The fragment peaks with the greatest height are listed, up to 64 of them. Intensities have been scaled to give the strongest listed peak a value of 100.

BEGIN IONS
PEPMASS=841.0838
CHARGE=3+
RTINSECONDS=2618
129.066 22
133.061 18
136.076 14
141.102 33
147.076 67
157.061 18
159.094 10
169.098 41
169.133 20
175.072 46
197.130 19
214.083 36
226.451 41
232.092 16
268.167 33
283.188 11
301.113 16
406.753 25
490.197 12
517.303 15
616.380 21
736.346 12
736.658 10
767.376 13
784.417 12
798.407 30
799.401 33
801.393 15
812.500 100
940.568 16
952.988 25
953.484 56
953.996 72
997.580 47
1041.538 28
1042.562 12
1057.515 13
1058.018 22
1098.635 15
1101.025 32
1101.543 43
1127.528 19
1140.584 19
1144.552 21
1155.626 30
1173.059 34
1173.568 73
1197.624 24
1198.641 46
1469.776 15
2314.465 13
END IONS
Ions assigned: {"y5": 517.30, "y6 +V": 616.38, "y8 +PV": 812.50, "y8^2": 406.75, "y10 +GA": 940.57, "y11 +G": 997.58, "y12 +T": 1098.64, "y13 +G": 1155.63, "b2 +GA": 129.07, "b5 +DM(+15.99)V": 490.20, "b7 +FV": 736.35, "y19-H2O^2": 798.41, "int. APV": 268.17, "int. GEGG": 301.11}
Interpretation: GADM(+15.99)VFVTAGEGGGTGTGGAPVVASIAR
Confidence: strong, 90%
Modifications: oxidation on M4
Molecular formula: C106H173N31O38S
Calculated mass: 2520.2279 Da
Error: +0.7 ppm
Intensity explained: 27%
Cleavages seen: 10 of 27
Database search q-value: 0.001
Precursor neutral mass: 2520.230 Da
Order not fixed by the main ion series: G1-A2, D3-V5, F6-V7, T8-T15, G19-A20, P21-V22, A24-R28

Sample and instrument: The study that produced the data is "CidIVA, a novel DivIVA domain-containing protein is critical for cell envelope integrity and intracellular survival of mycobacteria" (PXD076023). The study examines the function of DivIVA-domain proteins of Mycobacterium smegmatis, here the interaction partners of Msm5083 in lipid biogenesis. Anti-FLAG immunoprecipitates from a strain expressing 3XFLAG-tagged Msm5083 and from a control strain carrying the empty 3XFLAG vector, both grown 12 h, were compared in four biological replicates each. Digestion: trypsin. Which instrument and fragmentation? orbitrap and HCD.